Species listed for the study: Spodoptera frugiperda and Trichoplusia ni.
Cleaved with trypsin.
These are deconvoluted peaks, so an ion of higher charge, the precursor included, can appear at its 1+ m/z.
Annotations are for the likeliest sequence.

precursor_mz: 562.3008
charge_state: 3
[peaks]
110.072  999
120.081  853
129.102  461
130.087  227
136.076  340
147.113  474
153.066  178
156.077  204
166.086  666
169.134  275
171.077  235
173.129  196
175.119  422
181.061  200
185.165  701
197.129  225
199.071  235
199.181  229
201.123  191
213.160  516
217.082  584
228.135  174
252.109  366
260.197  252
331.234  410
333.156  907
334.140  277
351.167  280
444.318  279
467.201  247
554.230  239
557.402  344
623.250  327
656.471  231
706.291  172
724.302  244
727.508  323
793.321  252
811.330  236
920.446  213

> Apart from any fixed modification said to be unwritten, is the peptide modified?
No, there is none to report.

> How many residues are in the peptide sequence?
It has 17 residues.

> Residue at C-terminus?
K (lysine).

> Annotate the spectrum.
147.113 [y1] | 260.197 [y2] | 331.234 [y3] | 444.318 [y4] | 557.402 [y5] | 656.471 [y6] | 727.508 [y7] | 252.109 [b2] | 467.201 [b5] | 554.230 [b6] | 129.102 [y1-H2O] | 130.087 [y1-NH3] | 623.250 [b7-H2O] | 724.302 [b8-H2O] | 811.330 [b9-H2O] | 110.072 [immonium H]

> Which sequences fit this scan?
HNTGGSSTSEAVLIALK, probability 99%

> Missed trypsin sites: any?
Count: 0.